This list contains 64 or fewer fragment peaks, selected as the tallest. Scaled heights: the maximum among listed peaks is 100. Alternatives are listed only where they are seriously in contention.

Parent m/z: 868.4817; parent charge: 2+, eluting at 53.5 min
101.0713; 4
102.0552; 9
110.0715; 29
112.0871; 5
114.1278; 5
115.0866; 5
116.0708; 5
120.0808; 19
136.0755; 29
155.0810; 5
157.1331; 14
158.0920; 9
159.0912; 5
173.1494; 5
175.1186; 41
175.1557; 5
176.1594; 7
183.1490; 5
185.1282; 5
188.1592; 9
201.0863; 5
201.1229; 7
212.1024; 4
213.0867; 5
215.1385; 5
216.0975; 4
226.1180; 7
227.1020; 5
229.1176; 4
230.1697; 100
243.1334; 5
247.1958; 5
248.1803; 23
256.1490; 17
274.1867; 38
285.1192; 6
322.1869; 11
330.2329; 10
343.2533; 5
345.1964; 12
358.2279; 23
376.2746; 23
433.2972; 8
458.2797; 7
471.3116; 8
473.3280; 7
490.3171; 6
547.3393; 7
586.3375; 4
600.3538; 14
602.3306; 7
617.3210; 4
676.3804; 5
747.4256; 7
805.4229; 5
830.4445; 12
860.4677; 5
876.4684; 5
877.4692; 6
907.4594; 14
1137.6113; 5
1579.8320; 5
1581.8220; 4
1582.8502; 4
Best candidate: (+229.16)-QLEFLAEENGK(+229.16)
P(correct): 0.99
Modified residues: a TMT 6/10/11-plex tag on the N-terminus and a TMT 6/10/11-plex tag on K11
Molecular formula: C72[13C]8H128N16[15N]2O24
Explained intensity: 36%
Organism: Mus musculus
Neutral mass: 1734.949 Da
Order not fixed by the main ion series: none
Fragment annotation: 230.17 [tag ion]; 358.23 [b1]; 376.27 [y1]; 120.08 [immonium F]; 600.35 [b3]; 330.23 [a1]; 102.06 [immonium E]; 471.31 [b2]; 433.30 [y2]; 547.34 [y3]; 747.43 [b4]; 676.38 [y4]; 876.47 [y6]; 805.42 [y5]; 101.07 [immonium Q]

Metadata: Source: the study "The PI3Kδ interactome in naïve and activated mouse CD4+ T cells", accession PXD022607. The sample was taken from Mus musculus. Recorded for this sample: material: CD4+ T cell blasts; extract: streptavidin affinity purification; mixed: p110δ-AviTag vs control pull-down, unstimulated vs TCR-stimulated. Protease for the digest: trypsin. MS/MS on Q Exactive Plus, fragmentation by HCD.